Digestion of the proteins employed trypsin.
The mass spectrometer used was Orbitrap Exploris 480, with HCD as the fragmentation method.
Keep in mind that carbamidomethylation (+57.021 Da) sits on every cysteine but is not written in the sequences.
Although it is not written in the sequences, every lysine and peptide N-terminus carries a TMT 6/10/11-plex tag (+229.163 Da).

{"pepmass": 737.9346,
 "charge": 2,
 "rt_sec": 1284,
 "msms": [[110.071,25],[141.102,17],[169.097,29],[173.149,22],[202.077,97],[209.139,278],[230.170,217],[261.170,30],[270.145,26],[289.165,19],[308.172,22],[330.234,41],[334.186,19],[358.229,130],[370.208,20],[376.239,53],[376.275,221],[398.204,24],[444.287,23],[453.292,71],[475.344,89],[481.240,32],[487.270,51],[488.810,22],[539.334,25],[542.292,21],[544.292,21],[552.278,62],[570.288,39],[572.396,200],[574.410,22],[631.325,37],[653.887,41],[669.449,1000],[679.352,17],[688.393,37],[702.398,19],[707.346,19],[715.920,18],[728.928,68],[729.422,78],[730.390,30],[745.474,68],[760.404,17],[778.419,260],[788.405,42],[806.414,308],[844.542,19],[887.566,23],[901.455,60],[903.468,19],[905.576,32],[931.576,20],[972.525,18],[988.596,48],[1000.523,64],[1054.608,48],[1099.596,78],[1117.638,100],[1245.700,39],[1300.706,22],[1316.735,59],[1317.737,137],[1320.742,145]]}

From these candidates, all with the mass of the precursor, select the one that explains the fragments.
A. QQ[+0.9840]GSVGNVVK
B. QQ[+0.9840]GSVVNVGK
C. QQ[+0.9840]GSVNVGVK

A; QQ[+0.9840]GSVGNVVK. The b and y ions that match come to 16 for A, 12 for B and 14 for C.

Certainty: 99%
Fragment annotation: 230.17: intact tag, 330.23: a1, 358.23: b1, 370.21: int VGNV, 376.28: y1, 475.34: y2, 487.27: b2, 544.29: b3, 574.41: y3, 631.33: b4, 702.40: a5, 728.93: prec-H2O++, 729.42: prec-NH3++, 730.39: b5, 745.47: y5, 844.54: y6, 901.46: b7, 931.58: y7, 972.53: a8, 988.60: y8, 1000.52: b8, 1099.60: b9, 1117.64: y9